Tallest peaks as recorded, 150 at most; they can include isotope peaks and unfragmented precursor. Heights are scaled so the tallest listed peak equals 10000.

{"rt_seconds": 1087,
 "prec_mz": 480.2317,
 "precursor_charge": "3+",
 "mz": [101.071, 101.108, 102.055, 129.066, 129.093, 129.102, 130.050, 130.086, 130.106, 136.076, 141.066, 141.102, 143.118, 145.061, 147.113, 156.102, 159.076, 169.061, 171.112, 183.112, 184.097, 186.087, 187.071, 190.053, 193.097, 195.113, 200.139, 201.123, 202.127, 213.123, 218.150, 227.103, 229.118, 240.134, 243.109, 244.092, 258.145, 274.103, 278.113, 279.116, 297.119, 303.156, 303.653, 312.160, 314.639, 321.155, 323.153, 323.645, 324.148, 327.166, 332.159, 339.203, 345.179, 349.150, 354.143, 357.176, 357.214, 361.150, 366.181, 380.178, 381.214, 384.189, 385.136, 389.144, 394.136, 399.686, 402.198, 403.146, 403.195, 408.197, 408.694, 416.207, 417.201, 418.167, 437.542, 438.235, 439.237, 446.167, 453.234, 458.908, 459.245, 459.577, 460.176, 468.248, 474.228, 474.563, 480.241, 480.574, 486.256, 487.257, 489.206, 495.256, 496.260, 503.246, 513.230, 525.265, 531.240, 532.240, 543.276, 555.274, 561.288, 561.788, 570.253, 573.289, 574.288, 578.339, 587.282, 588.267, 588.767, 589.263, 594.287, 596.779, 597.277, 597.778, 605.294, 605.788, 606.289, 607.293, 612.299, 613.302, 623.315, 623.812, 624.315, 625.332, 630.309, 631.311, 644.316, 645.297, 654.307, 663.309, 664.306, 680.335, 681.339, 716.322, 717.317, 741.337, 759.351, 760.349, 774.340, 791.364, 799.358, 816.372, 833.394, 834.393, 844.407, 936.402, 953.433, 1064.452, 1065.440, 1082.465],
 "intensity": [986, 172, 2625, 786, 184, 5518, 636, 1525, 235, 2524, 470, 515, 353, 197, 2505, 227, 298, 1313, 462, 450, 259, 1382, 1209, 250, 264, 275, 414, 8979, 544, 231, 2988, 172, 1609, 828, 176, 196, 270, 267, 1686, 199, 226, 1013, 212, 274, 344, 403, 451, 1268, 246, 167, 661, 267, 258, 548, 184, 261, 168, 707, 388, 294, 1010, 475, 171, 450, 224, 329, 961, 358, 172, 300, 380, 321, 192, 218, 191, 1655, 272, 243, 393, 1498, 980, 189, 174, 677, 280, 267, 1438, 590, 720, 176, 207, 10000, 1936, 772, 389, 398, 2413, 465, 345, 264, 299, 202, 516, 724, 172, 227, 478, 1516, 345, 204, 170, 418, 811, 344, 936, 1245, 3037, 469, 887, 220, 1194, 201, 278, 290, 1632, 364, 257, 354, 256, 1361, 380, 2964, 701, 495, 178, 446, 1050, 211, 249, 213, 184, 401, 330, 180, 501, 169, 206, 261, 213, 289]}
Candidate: DLKESGEGQGGYAK (almost certain)
Cleavages seen: 12 of 13; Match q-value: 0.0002; Precursor neutral mass: 1437.673 Da; Peptide ends: one end was not made by the enzyme
Identified fragments: 495.256 = y5, 201.123 = a2, 129.102 = y1-H2O, 606.289 = y6-NH3, 218.150 = y2, 680.335 = y7, 102.055 = Imm-E, 136.076 = Imm-Y, 147.113 = y1, 496.260 = y5 isotope, 278.113 = internal-GGY, 438.235 = y4, 630.309 = b6, 229.118 = b2, 130.086 = y1-NH3, 186.087 = internal-GQ, 663.309 = y7-NH3, 169.061 = internal-GE-H2O, 605.788 = y12++, 187.071 = internal-GE, 623.315 = y6, 759.351 = b7, 381.214 = y3, 101.071 = Imm-Q, 402.198 = internal-KESG, 612.299 = b6-H2O, 240.134 = internal-KE-H2O, 597.277 = y12-NH3++, 573.289 = b5, 486.256 = b4, 681.339 = y7 isotope, 468.248 = b4-H2O, 332.159 = y7-NH3++, 349.150 = internal-GGYA, 202.127 = a2 isotope, 607.293 = y6-NH3 isotope, 741.337 = b7-H2O, 596.779 = y12-H2O++, 200.139 = y2-H2O, 816.372 = b8, 408.694 = b8++, 631.311 = b6 isotope, 403.146 = internal-ESGE, 597.778 = y12-NH3++ isotope, 399.686 = b8-H2O++, 159.076 = internal-GE-CO, 380.178 = b7++, 1082.465 = y11, 474.228 = p-H2O+++, 624.315 = y6 isotope, 312.160 = y6++, 439.237 = y4 isotope, 258.145 = internal-KE, 474.563 = p-H2O+++ isotope, 339.203 = b3-H2O, 274.103 = internal-ESG, 555.274 = b5-H2O, 345.179 = internal-KES, 130.106 = y1-H2O isotope, 613.302 = b6-H2O isotope, 1065.440 = y11-NH3, 791.364 = y8-H2O, 760.349 = b7 isotope, 953.433 = y10, 279.116 = internal-GGY isotope, 145.061 = internal-SG, 244.092 = internal-GEG, 243.109 = internal-GQG, 487.257 = b4 isotope, 101.108 = Imm-K, 574.288 = b5 isotope, 936.402 = y10-NH3, 357.214 = b3, 327.166 = internal-KES-H2O

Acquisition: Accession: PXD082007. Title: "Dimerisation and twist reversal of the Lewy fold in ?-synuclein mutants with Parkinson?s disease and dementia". Origin (species): Homo sapiens. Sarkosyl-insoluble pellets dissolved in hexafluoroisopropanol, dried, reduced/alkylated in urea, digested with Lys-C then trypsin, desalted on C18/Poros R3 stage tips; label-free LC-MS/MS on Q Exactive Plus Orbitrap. Recorded for this sample: material: brain; extract: sarkosyl-insoluble fraction; method: label-free LC-MS/MS, Q Exactive Plus. Digestion of the proteins employed trypsin. Spectra were acquired by HCD fragmentation.